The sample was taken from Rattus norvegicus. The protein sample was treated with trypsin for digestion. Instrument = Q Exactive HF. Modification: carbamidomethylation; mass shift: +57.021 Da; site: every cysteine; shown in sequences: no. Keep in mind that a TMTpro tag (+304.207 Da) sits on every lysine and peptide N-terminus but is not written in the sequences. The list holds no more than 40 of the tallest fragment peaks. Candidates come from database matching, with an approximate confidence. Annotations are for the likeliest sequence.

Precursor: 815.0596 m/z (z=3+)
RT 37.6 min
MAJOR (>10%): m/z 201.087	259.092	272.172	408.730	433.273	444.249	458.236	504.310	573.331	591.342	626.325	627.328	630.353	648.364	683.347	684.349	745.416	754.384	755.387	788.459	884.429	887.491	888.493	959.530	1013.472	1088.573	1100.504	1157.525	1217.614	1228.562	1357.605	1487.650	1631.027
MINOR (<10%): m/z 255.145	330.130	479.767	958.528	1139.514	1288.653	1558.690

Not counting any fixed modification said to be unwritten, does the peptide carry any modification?
No, none.

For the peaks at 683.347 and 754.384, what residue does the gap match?
Measured gap 71.037 versus residue mass 71.037: a match to alanine (A).

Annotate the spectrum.
272.172 -> y2 +PR; 458.236 -> y4 +GE; 626.325 -> y6 +PA; 683.347 -> y7 +G; 754.384 -> y8 +A; 433.273 -> b2 +GA; 504.310 -> b3 +A; 591.342 -> b4 +S; 648.364 -> b5 +G; 745.416 -> b6 +P; 887.491 -> b8 +AA; 958.528 -> b9 +A; 255.145 -> y2-NH3; 573.331 -> b4-H2O; 630.353 -> b5-H2O; 330.130 -> internal AEE

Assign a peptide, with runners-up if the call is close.
GAASGPAAAEEAGSEEAGPAGEPR
Assignment confidence: 99%
Alternative assignments: -

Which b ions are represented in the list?
b2, b3, b4, b5, b6, b8 and b9.

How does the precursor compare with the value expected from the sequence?
The calculated m/z is 815.0601, so the error is -0.6 ppm.